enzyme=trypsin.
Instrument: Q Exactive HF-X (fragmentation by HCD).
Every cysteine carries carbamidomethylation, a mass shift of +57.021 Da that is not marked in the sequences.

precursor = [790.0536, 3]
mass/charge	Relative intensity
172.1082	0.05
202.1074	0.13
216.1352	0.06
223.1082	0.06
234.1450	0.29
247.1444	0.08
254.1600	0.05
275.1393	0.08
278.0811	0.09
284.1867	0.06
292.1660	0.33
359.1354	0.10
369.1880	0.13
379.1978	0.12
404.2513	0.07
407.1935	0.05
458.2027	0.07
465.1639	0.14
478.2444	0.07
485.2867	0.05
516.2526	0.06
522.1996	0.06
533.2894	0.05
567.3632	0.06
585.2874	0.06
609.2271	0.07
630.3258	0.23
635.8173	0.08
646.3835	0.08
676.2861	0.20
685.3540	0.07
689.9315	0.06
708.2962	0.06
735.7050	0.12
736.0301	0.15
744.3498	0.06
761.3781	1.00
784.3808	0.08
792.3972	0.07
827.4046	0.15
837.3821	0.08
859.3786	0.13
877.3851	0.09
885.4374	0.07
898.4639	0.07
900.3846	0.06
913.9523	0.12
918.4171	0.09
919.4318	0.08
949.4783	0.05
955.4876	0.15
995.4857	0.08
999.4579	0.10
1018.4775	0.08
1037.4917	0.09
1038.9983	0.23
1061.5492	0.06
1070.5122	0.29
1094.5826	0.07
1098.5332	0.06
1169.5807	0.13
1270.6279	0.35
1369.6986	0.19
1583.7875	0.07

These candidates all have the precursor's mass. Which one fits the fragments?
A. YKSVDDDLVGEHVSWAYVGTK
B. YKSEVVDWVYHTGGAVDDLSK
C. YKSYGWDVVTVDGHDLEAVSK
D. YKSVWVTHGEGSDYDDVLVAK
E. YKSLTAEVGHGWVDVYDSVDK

C fits best. Matched fragment ions of the b and y series: 5 for A, 5 for B, 26 for C, 4 for D and 4 for E.

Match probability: 99%
Annotated peaks: 234.1450: y2+; 404.2513: y4+; 533.2894: y5+; 646.3835: y6+; 898.4639: y8+; 955.4876: y9+; 478.2444: y9++; 1070.5122: y10+; 1169.5807: y11+; 585.2874: y11++; 1270.6279: y12+; 635.8173: y12++; 1369.6986: y13+; 685.3540: y13++; 1583.7875: y15+; 792.3972: y15++; 885.4374: y16++; 913.9523: y17++; 995.4857: y18++; 1038.9983: y19++; 735.7050: y20+++; 292.1660: b2+; 379.1978: b3+; 900.3846: b7+; 999.4579: b8+; 1098.5332: b9+; 1018.4775: b18++; 216.1352: y2-H2O+; 275.1393: b2-NH3+; 784.3808: parent-NH3+++; 359.1354: int. GWD; 458.2027: int. GWDV; 522.1996: int. YGWD